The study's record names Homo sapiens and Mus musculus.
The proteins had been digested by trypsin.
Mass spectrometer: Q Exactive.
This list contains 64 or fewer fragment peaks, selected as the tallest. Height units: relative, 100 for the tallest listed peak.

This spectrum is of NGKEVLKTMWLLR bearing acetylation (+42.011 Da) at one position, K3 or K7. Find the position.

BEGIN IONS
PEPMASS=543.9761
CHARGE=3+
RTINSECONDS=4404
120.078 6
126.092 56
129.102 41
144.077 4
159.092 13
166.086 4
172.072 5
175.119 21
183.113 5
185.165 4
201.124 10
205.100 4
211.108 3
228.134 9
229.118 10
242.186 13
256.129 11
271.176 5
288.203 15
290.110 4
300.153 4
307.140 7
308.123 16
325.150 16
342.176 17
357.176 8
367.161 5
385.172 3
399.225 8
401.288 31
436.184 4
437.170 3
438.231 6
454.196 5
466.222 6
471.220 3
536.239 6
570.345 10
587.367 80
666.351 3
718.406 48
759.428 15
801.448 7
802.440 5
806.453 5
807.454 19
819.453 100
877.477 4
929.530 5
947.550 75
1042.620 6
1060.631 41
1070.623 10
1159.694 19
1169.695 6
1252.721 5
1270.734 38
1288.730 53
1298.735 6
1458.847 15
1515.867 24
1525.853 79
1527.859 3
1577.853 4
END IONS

Putting the modification on K3 matches y7 at 947.550, y8 at 1060.631 and y10 at 1288.730; putting it on K7 does not. With the modification at K3, the peptide reads NGK[Acetyl]EVLKTMWLLR.

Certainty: 0.90
Ions assigned:
819.453  y6
587.367  y4
947.550  y7
126.092  imm K(ac)-NH3
1288.730  y10
718.406  y5
1060.631  y8
1270.734  y10-H2O
401.288  y3
1515.867  y12
175.119  y1
1159.694  y9
342.176  b3
325.150  b3-NH3
288.203  y2
1458.847  y11
159.092  imm W
242.186  LK internal
201.124  EV-CO internal
570.345  y4-NH3
229.118  EV internal
228.134  GK[Acetyl] internal
357.176  GK[Acetyl]E internal
399.225  K[Acetyl]EV internal
801.448  y6-H2O
1042.620  y8-H2O
271.176  y2-NH3
929.530  y7-H2O
454.196  b4-NH3
172.072  b2
144.077  a2
300.153  K[Acetyl]E internal
666.351  b6-NH3
211.108  EV-H2O internal
471.220  b4